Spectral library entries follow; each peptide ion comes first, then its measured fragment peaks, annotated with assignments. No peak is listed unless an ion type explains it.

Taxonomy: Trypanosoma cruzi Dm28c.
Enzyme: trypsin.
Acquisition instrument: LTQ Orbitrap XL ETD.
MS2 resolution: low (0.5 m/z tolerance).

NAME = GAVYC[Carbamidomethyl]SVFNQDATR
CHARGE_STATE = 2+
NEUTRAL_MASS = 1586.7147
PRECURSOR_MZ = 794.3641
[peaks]
462.3 ... 235 = y4 | 551.3 ... 233 = b5 | 590.4 ... 241 = y5 |
681.0 ... 482 = y11²⁺ | 704.3 ... 530 = y6 | 705.3 ... 298 = y6+i |
730.5 ... 512 = y12²⁺ | 737.5 ... 275 = b7 | 851.5 ... 999 = y7 |
852.4 ... 341 = y7+i | 950.6 ... 253 = y8 | 1037.5 ... 611 = y9 |
1038.5 ... 298 = y9+i | 1126.6 ... 174 = b10
Posterior probability: 99%

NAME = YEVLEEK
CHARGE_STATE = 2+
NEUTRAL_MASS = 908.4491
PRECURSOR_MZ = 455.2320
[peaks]
258.1 ... 63 = y2-H2O | 265.1 ... 391 = a2 | 276.1 ... 90 = y2 |
293.1 ... 466 = b2 | 387.2 ... 65 = y3-H2O | 392.1 ... 117 = b3 |
518.3 ... 245 = y4 | 519.3 ... 71 = y4+i | 617.4 ... 999 = y5 |
618.4 ... 236 = y5+i | 746.4 ... 112 = y6
Posterior probability: 98%

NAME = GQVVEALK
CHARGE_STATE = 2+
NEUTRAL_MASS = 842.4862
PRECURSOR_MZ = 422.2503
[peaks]
169.0 ... 122 = b2-NH3 | 186.1 ... 460 = b2 | 268.1 ... 205 = b3-NH3 |
285.1 ... 306 = b3 | 331.3 ... 74 = y3 | 394.1 ... 131 = y7²⁺ |
460.4 ... 191 = y4 | 559.4 ... 852 = y5 | 560.4 ... 100 = y5+i |
658.5 ... 999 = y6 | 659.5 ... 91 = y6+i
Posterior probability: 99%